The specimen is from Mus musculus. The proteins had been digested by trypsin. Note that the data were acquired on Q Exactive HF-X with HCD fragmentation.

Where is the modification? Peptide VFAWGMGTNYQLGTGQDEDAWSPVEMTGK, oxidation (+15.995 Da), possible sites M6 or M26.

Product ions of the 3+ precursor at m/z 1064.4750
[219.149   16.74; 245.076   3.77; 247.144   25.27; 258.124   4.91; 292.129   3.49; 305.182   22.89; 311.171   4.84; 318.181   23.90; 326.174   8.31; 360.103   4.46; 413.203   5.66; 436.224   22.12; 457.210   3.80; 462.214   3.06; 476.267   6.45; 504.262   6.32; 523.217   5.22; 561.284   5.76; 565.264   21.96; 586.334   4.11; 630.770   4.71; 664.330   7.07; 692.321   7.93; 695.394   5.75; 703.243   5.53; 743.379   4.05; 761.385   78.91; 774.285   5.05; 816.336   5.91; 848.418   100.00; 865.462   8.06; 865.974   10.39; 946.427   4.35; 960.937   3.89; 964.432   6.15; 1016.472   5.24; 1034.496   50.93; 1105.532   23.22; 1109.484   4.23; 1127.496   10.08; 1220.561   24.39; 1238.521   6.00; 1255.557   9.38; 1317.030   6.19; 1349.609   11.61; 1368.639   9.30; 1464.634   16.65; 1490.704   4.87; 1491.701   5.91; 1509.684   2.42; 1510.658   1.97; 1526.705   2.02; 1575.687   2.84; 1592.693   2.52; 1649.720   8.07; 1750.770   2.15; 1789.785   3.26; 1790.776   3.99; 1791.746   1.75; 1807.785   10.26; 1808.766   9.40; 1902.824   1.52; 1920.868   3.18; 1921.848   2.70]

Result: site M6, VFAWGM[Oxidation]GTNYQLGTGQDEDAWSPVEMTGK. Ion evidence (y7 at 761.385, y8 at 848.418 and y9 at 1034.496) fits M6, not M26.

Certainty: confident, 99%
Fragment ions: [(848.418, "y8"), (761.385, "y7"), (1034.496, "y9"), (247.144, "b2"), (1220.561, "y11"), (318.181, "b3"), (1105.532, "y10"), (305.182, "y3"), (436.224, "y4"), (565.264, "y5"), (219.149, "a2"), (1464.634, "y13"), (1349.609, "y12"), (1807.785, "y17"), (326.174, "internal PVE"), (1649.720, "y15"), (664.330, "y6"), (476.267, "a4"), (504.262, "b4"), (561.284, "b5"), (413.203, "internal SPVE"), (258.124, "internal AW"), (360.103, "internal DED"), (743.379, "y7-H2O"), (1790.776, "y17-NH3"), (960.937, "y18 2+"), (457.210, "internal PVEM"), (245.076, "internal DE"), (292.129, "internal YQ"), (1789.785, "y17-H2O"), (1920.868, "y18"), (462.214, "internal FAWG"), (1575.687, "y14-NH3"), (1592.693, "y14"), (1750.770, "y16")]